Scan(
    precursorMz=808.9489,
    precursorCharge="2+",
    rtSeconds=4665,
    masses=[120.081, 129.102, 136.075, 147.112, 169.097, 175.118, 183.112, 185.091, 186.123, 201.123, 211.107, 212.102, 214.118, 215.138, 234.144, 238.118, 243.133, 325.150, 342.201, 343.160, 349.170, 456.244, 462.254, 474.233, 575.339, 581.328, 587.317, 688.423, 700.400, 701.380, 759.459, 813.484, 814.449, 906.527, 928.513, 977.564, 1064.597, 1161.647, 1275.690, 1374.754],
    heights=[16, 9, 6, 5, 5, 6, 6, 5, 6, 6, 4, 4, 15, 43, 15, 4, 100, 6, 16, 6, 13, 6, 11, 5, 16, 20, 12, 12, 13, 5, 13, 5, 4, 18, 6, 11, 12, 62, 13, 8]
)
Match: IEVNPSAFALLIDSK
Conf.: 99%
Precursor error: +0.7 ppm; Explained intensity: 87%; Cleavages seen: 13 of 14; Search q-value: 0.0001; Measured neutral mass: 1615.883 Da; Residues the ladder does not order: I1-E2
Peak identities: {"imm F": 120.081, "y1-H2O": 129.102, "y1": 147.112, "int PS": 185.091, "int VN-CO": 186.123, "int NP": 212.102, "int VN": 214.118, "a2": 215.138, "y2": 234.144, "b2": 243.133, "int EVN-H2O": 325.150, "b3": 342.201, "int EVN": 343.160, "y3": 349.170, "b4": 456.244, "y4": 462.254, "int PSAFA": 474.233, "y5": 575.339, "y11++": 581.328, "int PSAFAL": 587.317, "y6": 688.423, "y7": 759.459, "y8": 906.527, "y9": 977.564, "y10": 1064.597, "y11": 1161.647, "y12": 1275.690, "y13": 1374.754}

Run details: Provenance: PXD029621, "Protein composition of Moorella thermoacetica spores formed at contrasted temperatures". The biological material was derived from Moorella thermoacetica ATCC 39073. Conditions of this sample: strain: ATCC 39073; material: spores; treatment: sporulation at 55 °C; medium: meat liver agar; extract: total spore protein extract. Cleaved with trypsin. The measurements used Exactive Plus as the mass spectrometer and HCD for fragmentation.